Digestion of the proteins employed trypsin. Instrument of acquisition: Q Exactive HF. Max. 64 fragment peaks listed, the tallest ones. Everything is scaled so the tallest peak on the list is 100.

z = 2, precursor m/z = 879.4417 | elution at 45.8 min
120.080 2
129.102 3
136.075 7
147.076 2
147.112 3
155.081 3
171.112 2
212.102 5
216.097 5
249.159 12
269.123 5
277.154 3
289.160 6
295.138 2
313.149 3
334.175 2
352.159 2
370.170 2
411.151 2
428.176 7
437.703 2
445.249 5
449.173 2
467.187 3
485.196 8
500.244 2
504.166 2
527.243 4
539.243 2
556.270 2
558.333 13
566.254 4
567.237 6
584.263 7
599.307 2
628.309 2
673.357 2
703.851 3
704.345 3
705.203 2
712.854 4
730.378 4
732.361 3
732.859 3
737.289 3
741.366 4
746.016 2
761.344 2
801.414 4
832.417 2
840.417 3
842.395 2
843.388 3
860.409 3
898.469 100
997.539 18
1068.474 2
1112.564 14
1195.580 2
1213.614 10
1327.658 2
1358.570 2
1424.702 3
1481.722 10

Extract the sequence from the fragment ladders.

The precursor ion (m/z 879.4417, charge 2+) has a neutral mass of 1756.869 Da.

Reading from the C-terminal end, the y series starts at water plus a proton (19.018):
y 289.160: +270.142 = tentatively N + R, order unknown
y 445.249: +156.089 = tentatively R, or G + V, order unknown
y 558.333: +113.084 = L/I
y 673.357: +115.024 = D
y 730.378: +57.021 = G
y 801.414: +71.036 = A
y 898.469: +97.055 = P
y 997.539: +99.070 = V
y 1112.564: +115.025 = D
y 1213.614: +101.050 = T
y 1327.658: +114.044 = N
y 1424.702: +97.044 = P
y 1481.722: +57.020 = G
How far from the last y ion to MH+? 276.15 = tentatively L/I + Y, order unknown

b ions read from the N-terminal end; the starting point is a proton (1.007):
b2 277.154: +276.147 = tentatively L/I + Y, order unknown
b3 334.175: +57.021 = G
b 761.344: +427.169 = an unresolved gap
b 860.409: +99.065 = V

Together the steps give [276.147]GPNTDVPAGDL[156.089][270.142], with each open stretch written as its mass. Read L as L or I.

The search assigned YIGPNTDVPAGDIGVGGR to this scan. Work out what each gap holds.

YI weighs 276.147, for the gap of 276.147.
GV weighs 156.090, for the gap of 156.089.
GGR weighs 270.144, for the gap of 270.142.
Whole peptide: calculated 1756.874 Da, measured 1756.869.

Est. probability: 99%
Fragment assignments: 289.16 is y3 +GGR, 445.25 is y5 +GV, 558.33 is y6 +I, 673.36 is y7 +D, 730.38 is y8 +G, 801.41 is y9 +A, 898.47 is y10 +P, 997.54 is y11 +V, 1112.56 is y12 +D, 1213.61 is y13 +T, 1327.66 is y14 +N, 1424.70 is y15 +P, 712.85 is y15++, 1481.72 is y16 +G, 741.37 is y16++, 277.15 is b2 +YI, 334.18 is b3 +G, 761.34 is b7, 860.41 is b8 +V, 703.85 is y15-H2O++, 704.35 is y15-NH3++, 732.36 is y16-H2O++, 732.86 is y16-NH3++, 628.31 is b6-H2O, 842.40 is b8-H2O, 843.39 is b8-NH3, 249.16 is a2, 832.42 is a8, 155.08 is int GP, 171.11 is int IG, 212.10 is int PN, 216.10 is int NT, 269.12 is int GPN, 295.14 is int PNT-H2O, 313.15 is int PNT, 370.17 is int GPNT, 428.18 is int PNTD, 527.24 is int PNTDV, 136.08 is immonium Y